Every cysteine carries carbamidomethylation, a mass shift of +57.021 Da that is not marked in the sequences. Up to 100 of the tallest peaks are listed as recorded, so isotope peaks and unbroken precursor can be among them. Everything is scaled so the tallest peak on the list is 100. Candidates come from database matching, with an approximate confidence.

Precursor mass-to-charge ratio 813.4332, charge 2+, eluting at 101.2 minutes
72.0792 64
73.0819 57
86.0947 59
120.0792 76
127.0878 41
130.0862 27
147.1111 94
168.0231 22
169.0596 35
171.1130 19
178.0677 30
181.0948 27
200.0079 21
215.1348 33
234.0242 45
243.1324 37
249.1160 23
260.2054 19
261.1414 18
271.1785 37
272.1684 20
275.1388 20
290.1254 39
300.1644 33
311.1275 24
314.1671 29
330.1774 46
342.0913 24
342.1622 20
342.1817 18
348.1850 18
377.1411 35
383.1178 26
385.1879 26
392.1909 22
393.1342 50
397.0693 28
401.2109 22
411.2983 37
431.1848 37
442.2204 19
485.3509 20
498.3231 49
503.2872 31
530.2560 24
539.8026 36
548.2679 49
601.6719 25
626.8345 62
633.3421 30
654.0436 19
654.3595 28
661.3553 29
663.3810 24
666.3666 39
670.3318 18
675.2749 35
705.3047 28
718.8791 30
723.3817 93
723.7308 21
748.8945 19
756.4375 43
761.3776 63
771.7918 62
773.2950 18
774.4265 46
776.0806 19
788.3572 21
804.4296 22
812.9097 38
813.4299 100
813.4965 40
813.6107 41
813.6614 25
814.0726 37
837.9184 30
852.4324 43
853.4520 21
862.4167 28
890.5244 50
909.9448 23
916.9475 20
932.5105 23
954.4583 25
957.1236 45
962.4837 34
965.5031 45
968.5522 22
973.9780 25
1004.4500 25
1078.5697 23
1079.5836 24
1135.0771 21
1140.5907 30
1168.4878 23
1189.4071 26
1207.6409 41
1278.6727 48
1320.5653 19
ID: FTVAELIQ(+0.98)GGYWLK
Chance of being right: 0.99
Alternative assignments: -
Formula: C79H116N16O21
Monoisotopic mass: 1624.8501 Da
Explained intensity: 32%
Measured neutral mass: 1624.852 Da
Assigned peaks:
* 147.1111 = y1
* 666.3666 = y5
* 723.3817 = y6
* 852.4324 = y7
* 965.5031 = y8
* 539.8026 = y9++
* 1207.6409 = y10
* 1278.6727 = y11
* 348.1850 = b3
* 548.2679 = b5
* 661.3553 = b6
* 774.4265 = b7
* 130.0862 = y1-NH3
* 330.1774 = b3-H2O
* 401.2109 = b4-H2O
* 530.2560 = b5-H2O
* 756.4375 = b7-H2O
* 804.4296 = precursor-H2O++
* 813.4299 = precursor++
* 72.0792 = immonium V
* 86.0947 = immonium L/I
* 120.0792 = immonium F

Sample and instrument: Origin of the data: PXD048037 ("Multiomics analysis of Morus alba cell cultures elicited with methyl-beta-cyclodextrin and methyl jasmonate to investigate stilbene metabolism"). This sample is of Morus alba origin. Conditions of this sample: material: suspension culture cells; extract: total protein, phenol extraction, tryptic digest; time: 24 h. Digestion was done with trypsin. Mass spectrometer 6550 iFunnel Q-TOF LC/MS, fragmentation CID.